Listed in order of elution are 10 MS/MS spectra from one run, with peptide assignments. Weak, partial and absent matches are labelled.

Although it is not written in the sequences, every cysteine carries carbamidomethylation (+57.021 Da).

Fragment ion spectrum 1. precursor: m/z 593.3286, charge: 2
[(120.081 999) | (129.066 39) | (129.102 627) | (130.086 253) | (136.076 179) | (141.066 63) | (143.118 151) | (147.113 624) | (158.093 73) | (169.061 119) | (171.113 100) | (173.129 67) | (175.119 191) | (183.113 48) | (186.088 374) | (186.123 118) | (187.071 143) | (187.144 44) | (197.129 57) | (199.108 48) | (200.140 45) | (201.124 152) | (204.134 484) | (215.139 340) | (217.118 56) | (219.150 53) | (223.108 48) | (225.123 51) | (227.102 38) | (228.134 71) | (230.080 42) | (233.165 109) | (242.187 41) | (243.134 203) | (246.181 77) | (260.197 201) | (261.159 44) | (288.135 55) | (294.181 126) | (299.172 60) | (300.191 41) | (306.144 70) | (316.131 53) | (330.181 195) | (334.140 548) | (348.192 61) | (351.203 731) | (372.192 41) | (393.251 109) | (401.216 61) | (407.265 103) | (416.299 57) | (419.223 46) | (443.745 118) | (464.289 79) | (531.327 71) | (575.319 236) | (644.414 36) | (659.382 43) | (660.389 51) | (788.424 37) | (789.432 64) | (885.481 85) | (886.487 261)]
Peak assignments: b2 at 186.09 | y7 13C at 886.49 | y1 at 175.12 | b2-NH3 at 169.06 | y7 at 885.48 | a2 at 158.09 | y4 at 531.33 | y6 13C at 789.43 | b3 at 299.17 | y3 at 416.30 | y5 13C at 660.39 | y5 at 659.38 | y6 at 788.42
Ranked matches: {"ANLPEQDKLR as its M+2 isotope": "fairly confident"}
Bonds covered: 7 of 9 | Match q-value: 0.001

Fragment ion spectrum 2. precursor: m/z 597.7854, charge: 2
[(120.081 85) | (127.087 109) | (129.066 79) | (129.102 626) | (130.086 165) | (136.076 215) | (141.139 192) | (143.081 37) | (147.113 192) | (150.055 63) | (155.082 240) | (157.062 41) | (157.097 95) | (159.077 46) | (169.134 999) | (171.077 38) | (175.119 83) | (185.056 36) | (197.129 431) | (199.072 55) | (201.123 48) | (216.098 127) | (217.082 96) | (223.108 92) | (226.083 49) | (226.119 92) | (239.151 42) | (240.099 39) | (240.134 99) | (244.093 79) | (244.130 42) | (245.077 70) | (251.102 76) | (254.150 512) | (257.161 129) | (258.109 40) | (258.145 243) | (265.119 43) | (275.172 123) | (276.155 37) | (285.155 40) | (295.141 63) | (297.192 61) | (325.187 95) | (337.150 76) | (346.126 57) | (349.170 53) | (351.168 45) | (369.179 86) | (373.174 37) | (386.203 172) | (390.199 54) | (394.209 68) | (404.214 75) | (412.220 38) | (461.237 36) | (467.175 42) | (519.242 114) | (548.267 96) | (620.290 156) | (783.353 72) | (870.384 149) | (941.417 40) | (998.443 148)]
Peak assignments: a2 at 169.13 | y1-H2O at 129.10 | b3 at 254.15 | b2 at 197.13 | y2-NH3 at 258.15 | imm. Y at 136.08 | y1 at 147.11 | y3-H2O at 386.20 | y1-NH3 at 130.09 | y5 at 620.29 | y7 at 870.38 | y9 at 998.44 | y2-H2O at 257.16 | int GAS at 216.10 | y2 at 275.17 | y4 at 519.24 | int TD at 217.08 | b4 at 325.19 | int SY-CO at 223.11 | int AG at 129.07 | int SY at 251.10 | y3 at 404.21 | y6 at 783.35 | int DE at 245.08 | b5-H2O at 394.21 | a4 at 297.19 | int TDE at 346.13 | int TD-H2O at 199.07 | int AS at 159.08 | int YT at 265.12 | int SYTD at 467.18 | int EQ at 258.11 | y8 at 941.42 | int EQ-H2O at 240.10 | b5 at 412.22
Ranked matches: {"(+26)-VAGASYTDEQK": "fairly confident"}
Bonds covered: 9 of 10 | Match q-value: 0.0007

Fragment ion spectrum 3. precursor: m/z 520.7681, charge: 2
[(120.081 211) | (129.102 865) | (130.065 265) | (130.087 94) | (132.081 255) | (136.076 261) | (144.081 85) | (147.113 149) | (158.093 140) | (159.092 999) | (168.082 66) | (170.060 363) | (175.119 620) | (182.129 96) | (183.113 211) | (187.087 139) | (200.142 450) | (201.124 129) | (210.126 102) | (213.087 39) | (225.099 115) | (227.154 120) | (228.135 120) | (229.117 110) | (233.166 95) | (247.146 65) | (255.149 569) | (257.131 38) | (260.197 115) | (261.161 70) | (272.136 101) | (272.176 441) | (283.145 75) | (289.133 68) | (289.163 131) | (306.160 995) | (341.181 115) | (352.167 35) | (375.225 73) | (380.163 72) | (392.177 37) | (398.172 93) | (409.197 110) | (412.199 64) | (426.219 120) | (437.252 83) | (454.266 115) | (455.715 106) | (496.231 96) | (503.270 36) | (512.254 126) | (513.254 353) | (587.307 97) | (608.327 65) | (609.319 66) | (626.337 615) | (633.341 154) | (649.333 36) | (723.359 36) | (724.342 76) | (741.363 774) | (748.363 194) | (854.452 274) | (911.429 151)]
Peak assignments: y2 at 306.16 | y1 at 175.12 | imm. Y at 136.08 | y6 at 748.36 | y5 at 633.34 | y7 at 911.43 | y1-NH3 at 158.09 | y2-NH3 at 289.13
Ranked matches: {"KYDIVDMR as its M+1 isotope": "confident"}
Bonds covered: 5 of 7 | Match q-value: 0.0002

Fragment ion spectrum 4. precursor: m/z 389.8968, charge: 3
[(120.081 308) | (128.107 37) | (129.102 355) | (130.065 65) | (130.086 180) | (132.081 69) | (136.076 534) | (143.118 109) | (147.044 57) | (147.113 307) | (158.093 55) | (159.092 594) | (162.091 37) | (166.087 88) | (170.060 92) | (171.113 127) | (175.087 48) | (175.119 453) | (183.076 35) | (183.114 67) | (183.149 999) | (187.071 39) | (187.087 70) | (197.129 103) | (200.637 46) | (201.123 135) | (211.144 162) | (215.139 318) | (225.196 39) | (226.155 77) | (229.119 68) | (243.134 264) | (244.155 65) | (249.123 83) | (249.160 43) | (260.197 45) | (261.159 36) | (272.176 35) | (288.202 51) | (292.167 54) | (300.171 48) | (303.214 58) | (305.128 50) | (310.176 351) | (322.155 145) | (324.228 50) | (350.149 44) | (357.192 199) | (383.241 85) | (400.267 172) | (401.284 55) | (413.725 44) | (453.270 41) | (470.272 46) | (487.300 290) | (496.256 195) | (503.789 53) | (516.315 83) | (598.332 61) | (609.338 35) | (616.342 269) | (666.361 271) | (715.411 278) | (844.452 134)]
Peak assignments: a2 at 183.15 | y1 at 175.12 | y4 at 487.30 | y6 at 715.41 | y5 at 616.34 | y3 at 400.27 | b2 at 211.14 | y7 at 844.45 | y3-NH3 at 383.24 | y4²⁺ at 244.16 | y5-H2O at 598.33 | y2 at 303.21 | y1-NH3 at 158.09 | b3 at 324.23 | y3²⁺ at 200.64 | y4-NH3 at 470.27 | y7-H2O²⁺ at 413.73 | b4 at 453.27
Ranked matches: {"(+26)-AILEVESPKR": "fairly confident"}
Bonds covered: 8 of 9 | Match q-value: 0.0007

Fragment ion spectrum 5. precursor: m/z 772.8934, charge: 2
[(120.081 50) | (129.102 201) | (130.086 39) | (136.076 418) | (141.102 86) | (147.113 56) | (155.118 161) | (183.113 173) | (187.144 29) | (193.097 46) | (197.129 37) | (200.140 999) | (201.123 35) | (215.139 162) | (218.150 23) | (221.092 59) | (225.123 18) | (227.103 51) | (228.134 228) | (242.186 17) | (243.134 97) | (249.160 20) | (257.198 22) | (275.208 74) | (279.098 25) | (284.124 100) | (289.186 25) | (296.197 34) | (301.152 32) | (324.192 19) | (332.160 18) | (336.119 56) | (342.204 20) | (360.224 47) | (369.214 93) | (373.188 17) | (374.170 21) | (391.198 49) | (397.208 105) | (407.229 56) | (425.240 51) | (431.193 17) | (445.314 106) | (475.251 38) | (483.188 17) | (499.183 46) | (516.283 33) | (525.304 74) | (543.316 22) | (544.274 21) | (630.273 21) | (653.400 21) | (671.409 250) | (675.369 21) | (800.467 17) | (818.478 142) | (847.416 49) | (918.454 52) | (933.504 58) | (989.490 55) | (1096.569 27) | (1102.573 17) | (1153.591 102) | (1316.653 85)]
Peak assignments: a2 at 200.14 | imm. Y at 136.08 | y6 at 671.41 | b2 at 228.13 | y1-H2O at 129.10 | y7 at 818.48 | y4 at 445.31 | int PEGL at 397.21 | y10 at 1153.59 | int PEG at 284.12 | y11 at 1316.65 | int PEGLK at 525.30 | y2 at 275.21 | int YG at 221.09 | y8 at 933.50 | y1 at 147.11 | int GYD at 336.12 | int PE at 227.10 | imm. F at 120.08 | b3 at 391.20 | int YGYD at 499.18 | int YG-CO at 193.10 | y1-NH3 at 130.09 | y9 at 1096.57 | int YD at 279.10 | y2-H2O at 257.20 | y6-H2O at 653.40 | b3-NH3 at 374.17 | b4-NH3 at 431.19 | b3-H2O at 373.19 | y7-H2O at 800.47 | int GYDF at 483.19 | int LK at 242.19
Ranked matches: {"NIYGYDFPEGLKK as its M+1 isotope": "confident"}
Bonds covered: 9 of 12 | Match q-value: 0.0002

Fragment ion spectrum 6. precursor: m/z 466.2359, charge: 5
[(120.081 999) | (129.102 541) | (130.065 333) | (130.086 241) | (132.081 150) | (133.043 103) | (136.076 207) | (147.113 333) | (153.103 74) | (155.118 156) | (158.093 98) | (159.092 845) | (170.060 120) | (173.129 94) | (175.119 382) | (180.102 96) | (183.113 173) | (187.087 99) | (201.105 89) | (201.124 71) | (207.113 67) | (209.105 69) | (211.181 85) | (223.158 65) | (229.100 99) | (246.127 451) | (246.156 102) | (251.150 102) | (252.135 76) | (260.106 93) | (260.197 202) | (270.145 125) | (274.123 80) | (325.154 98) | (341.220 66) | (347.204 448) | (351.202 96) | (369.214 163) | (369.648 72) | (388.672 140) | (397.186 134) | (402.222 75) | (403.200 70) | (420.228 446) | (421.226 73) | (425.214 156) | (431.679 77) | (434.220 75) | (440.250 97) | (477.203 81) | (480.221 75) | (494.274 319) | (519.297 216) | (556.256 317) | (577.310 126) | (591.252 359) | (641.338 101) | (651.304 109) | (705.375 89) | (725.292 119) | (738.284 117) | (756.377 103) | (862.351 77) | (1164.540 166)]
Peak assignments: imm. W at 159.09 | y1-H2O at 129.10 | y3 at 420.23 | y1 at 147.11 | y1-NH3 at 130.09 | y4 at 519.30 | y2 at 260.20 | b2 at 183.11 | b11 at 1164.54 | b4 at 369.21 | a2 at 155.12 | b6 at 577.31 | b3 at 270.15 | int PMTEEH at 725.29 | b12²⁺ at 651.30 | imm. C(cam) at 133.04 | b5 at 440.25 | b4-H2O at 351.20 | y5 at 705.38 | b3-H2O at 252.14 | b13³⁺ at 480.22 | a4 at 341.22
Ranked matches: {"(+26)-VGSVAHPMTEEHHIAWVCLK": "fairly confident"}
Bonds covered: 13 of 19 | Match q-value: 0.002

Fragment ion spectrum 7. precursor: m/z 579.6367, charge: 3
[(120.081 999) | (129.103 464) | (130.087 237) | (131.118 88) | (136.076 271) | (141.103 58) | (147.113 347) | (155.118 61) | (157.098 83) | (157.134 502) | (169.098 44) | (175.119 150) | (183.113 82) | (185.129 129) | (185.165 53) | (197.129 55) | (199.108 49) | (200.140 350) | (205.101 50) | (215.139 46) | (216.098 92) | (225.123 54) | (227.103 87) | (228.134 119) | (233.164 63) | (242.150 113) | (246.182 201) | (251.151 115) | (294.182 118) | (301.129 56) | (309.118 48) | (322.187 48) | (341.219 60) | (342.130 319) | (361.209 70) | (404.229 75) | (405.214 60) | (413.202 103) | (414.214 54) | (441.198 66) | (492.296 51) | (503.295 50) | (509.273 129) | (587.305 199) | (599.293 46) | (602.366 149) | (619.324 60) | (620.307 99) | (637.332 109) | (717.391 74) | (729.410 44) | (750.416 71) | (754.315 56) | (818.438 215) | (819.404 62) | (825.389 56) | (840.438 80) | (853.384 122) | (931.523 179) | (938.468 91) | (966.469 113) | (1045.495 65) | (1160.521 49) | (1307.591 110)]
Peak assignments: imm. F at 120.08 | a2 at 157.13 | y1-H2O at 129.10 | y1 at 147.11 | int PED at 342.13 | imm. Y at 136.08 | y1-NH3 at 130.09 | y2 at 246.18 | y5 at 587.31 | b2 at 185.13 | y11-NH3²⁺ at 637.33 | y3 at 361.21 | int PEDV at 441.20
Ranked matches: {"ALFN(deam)GRDYVIPEDVK": "tentative", "ALFNGRDYVIPEDVK as its M+1 isotope": "doubtful"}

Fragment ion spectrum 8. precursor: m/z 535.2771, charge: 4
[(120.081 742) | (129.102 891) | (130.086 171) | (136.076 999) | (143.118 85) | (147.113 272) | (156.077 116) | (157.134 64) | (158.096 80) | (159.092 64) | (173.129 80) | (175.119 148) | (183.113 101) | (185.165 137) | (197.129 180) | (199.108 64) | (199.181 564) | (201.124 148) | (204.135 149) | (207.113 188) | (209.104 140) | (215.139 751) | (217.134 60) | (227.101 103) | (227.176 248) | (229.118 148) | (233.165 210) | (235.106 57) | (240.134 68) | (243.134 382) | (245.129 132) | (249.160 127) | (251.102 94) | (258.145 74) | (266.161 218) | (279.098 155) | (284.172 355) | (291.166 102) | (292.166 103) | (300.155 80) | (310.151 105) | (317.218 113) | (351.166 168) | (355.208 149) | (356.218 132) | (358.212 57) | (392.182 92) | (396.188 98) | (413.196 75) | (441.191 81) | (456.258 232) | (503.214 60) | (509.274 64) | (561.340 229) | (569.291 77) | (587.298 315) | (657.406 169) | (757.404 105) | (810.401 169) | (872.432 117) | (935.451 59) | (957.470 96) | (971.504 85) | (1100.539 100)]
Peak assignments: imm. Y at 136.08 | y1-H2O at 129.10 | a2 at 199.18 | y2 at 284.17 | y5 at 587.30 | y1 at 147.11 | b2 at 227.18 | y4 at 456.26 | y2-H2O at 266.16 | y1-NH3 at 130.09 | y3 at 355.21 | b3 at 356.22 | y8 at 872.43 | y7 at 757.40 | int TAH at 310.15 | y10 at 1100.54 | int LYD at 392.18 | y9 at 971.50 | int MTAH at 441.19 | y5-H2O at 569.29
Ranked matches: {"ILELYDYKEVN(deam)GIMTAHK": "confident"}
Bonds covered: 11 of 17 | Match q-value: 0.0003

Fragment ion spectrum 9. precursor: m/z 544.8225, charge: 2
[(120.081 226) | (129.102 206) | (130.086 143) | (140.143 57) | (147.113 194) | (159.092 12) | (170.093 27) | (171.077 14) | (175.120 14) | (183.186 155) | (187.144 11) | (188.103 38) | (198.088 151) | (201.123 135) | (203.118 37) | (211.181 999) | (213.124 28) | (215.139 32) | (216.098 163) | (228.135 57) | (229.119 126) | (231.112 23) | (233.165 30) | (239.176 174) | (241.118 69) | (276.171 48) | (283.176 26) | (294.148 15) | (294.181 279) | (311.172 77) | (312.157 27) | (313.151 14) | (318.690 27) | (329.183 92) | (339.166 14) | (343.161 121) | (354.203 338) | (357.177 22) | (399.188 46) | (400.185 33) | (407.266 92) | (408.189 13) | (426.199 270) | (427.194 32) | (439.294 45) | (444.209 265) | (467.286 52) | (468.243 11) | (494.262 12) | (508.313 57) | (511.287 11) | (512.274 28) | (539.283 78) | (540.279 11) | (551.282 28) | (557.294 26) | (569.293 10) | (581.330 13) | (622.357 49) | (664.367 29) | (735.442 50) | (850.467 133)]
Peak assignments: a2 at 211.18 | b3 at 354.20 | y2 at 294.18 | int DINT at 444.21 | imm. F at 120.08 | y1-H2O at 129.10 | y1 at 147.11 | b2 at 239.18 | int NT at 216.10 | int NT-H2O at 198.09 | y1-NH3 at 130.09 | int DI-CO at 201.12 | y7 at 850.47 | int DI at 229.12 | int DIN at 343.16 | int INT at 329.18 | y3 at 407.27 | int INT-H2O at 311.17 | y4 at 508.31 | int IN at 228.14 | b4 at 467.29 | y6 at 735.44 | y5 at 622.36 | y2-H2O at 276.17 | a4 at 439.29 | int NT-CO at 188.10 | int TL at 215.14 | b6-H2O at 664.37 | b5 at 581.33 | int TL-CO at 187.14
Ranked matches: {"(+26)-IVDINTLFK": "fairly confident"}
Bonds covered: 7 of 8 | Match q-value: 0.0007

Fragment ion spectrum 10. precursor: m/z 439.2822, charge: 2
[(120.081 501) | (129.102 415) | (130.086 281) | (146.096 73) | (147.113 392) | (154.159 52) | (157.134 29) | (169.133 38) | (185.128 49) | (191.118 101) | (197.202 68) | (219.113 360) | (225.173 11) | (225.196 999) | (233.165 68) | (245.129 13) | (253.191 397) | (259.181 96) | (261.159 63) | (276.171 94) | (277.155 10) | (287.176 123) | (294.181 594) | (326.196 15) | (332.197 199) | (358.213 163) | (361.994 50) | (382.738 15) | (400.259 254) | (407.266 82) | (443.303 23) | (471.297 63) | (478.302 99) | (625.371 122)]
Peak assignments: a2 at 225.20 | y2 at 294.18 | imm. F at 120.08 | y1-H2O at 129.10 | b2 at 253.19 | y1 at 147.11 | int FA at 219.11 | y1-NH3 at 130.09 | b3 at 400.26 | int LFA at 332.20 | y5 at 625.37 | int FA-CO at 191.12 | y4 at 478.30 | y2-H2O at 276.17 | y3 at 407.27 | int LF-CO at 233.17 | int LF at 261.16 | b4 at 471.30 | int AI at 185.13 | int AI-CO at 157.13 | a4 at 443.30 | y2-NH3 at 277.16
Ranked matches: {"(+26)-LLFAIFK": "tentative", "(+26)-LLFALFK": "tentative"}

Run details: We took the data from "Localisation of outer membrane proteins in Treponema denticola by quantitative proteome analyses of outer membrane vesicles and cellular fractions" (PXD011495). This sample is of Treponema denticola ATCC 35405 origin. Sample conditions: strain: ATCC 35405. Enzyme used for proteolysis: trypsin. Precursors were fragmented using HCD; instrument: Q Exactive.